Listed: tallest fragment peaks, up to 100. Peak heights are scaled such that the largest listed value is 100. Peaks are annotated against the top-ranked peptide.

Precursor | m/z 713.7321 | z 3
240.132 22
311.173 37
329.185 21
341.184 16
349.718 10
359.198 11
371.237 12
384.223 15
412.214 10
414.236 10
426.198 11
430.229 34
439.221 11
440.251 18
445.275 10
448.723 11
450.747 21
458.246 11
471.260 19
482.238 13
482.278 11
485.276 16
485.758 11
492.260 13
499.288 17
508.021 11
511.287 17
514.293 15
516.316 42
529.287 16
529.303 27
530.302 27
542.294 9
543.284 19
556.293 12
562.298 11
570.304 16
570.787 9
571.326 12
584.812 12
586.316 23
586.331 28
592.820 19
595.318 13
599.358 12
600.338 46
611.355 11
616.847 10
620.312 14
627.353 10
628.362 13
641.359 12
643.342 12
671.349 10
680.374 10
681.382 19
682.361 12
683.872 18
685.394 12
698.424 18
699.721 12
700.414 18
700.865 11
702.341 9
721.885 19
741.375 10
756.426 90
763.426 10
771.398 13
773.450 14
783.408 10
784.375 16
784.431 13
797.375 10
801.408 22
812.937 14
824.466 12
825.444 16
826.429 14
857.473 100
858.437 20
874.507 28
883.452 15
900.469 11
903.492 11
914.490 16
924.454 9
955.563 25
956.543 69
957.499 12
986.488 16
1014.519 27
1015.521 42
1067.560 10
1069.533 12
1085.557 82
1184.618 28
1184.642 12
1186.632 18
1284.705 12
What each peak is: no assignments
Assignment: unknown
Observed mass: 2138.174 Da

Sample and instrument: Source species: Homo sapiens. Recorded for this sample: material: cerebral cortex; clinical group: chronic traumatic encephalopathy; extract: sarkosyl-insoluble fraction. For digestion, trypsin was used. Tandem mass spectra were obtained on timsTOF Pro.